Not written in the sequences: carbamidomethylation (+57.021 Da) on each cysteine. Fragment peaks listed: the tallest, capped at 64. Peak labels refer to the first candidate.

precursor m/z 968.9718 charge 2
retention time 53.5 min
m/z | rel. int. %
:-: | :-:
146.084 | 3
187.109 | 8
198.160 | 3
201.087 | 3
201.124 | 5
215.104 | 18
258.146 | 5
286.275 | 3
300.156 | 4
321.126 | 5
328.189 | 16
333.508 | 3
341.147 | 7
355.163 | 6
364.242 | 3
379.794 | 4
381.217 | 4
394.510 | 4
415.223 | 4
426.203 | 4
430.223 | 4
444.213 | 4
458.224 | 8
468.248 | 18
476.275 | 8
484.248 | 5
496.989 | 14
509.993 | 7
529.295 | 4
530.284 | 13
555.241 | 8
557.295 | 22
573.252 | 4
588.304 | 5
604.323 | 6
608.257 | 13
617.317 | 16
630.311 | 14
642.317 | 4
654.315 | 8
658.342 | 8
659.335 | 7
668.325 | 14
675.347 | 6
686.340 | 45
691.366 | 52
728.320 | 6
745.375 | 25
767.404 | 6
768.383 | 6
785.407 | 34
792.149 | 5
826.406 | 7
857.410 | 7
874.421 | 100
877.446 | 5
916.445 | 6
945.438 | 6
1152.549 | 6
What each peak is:
- a2, 187.109
- internal AE, 201.087
- internal LS, 201.124
- b2, 215.104
- y2-H2O, 258.146
- internal AEV, 300.156
- b3, 328.189
- b4, 415.223
- internal QSLE, 458.224
- b5-H2O, 468.248
- y4, 476.275
- b6, 557.295
- a7, 658.342
- b7-H2O, 668.325
- b7, 686.340
- y6, 691.366
- b8-H2O, 767.404
- b8, 785.407
- y7, 877.446
- y9, 1152.549
Interpretation: DVLSAAEVM(ox)QWSQSLEK
Estimated probability: 99%
Modifications: oxidation on M9
Chemical formula: C83H133N21O30S
Protein match: Regulator of G-protein signaling 1 (RGS1, Q08116)
Organism: Homo sapiens
Measured neutral mass: 1935.929 Da
Residues whose order the peaks leave open: D1-V2, M9-Q10, S12-Q13, S14-K17

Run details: Taxon: Homo sapiens. Proteins were cut into peptides with trypsin. The peptide ions were fragmented by HCD.